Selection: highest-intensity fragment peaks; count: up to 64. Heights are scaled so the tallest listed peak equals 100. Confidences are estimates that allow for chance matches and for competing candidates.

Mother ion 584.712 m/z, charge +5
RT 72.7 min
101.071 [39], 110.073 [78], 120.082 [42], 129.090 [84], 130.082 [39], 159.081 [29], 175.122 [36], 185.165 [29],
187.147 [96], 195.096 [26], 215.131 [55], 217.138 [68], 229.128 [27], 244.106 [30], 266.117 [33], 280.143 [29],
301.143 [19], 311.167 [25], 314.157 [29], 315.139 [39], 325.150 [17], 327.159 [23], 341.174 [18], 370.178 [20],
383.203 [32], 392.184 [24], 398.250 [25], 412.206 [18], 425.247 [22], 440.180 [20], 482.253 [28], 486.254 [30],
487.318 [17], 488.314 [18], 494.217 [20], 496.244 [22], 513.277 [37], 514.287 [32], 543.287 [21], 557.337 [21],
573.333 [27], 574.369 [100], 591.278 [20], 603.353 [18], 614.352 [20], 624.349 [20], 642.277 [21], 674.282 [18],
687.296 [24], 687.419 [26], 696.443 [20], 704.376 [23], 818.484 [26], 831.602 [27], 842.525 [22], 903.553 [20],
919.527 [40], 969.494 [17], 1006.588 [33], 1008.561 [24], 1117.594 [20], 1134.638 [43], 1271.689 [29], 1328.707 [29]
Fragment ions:
Q immonium	101.071
H immonium	110.073
y1	175.122
a2	187.147
b4-H2O	425.247
b5	514.287
y5-NH3	557.337
y5	574.369
y7	818.484
y8	919.527
y9	1006.588
y10-NH3	1117.594
y10	1134.638
y11	1271.689
y12	1328.707
Best match: TLLDAGADVLVVDTAHGHQSTMISALKR (0.90)
Mods: none | Chemical formula: C125H211N37O41S | Theoretical neutral mass: 2918.5284 Da | Matched intensity: 33% | Bonds covered: 9 of 27 | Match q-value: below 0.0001 | Protein: GMP reductase (guaB1, Q8NM99) | Location: 233-260

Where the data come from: Derived from Corynebacterium glutamicum ATCC 13032. The study examines how the soil bacterium Corynebacterium glutamicum adjusts its proteome to iron limitation during growth in glucose minimal medium. Wild-type cells were grown with regular (36 µM) or low (1 µM) iron in biological triplicates, with technical replicates, and harvested in late exponential phase. They were analysed by shotgun nanoLC-MS/MS and SWATH-MS quantification. Cells disrupted by bead beating; soluble proteins digested in solution with trypsin; ultrafiltered through a 10 kDa filter; nanoLC-MS/MS shotgun (DDA) and SWATH-MS on a TripleTOF 6600. Conditions of this sample: strain: ATCC 13032; genotype: wild type; material: cells; medium: glucose minimal medium; time: late exponential phase; treatment: regular iron; dose: 36 µM iron. The digesting enzyme was trypsin. What were the spectra measured on? TripleTOF 6600.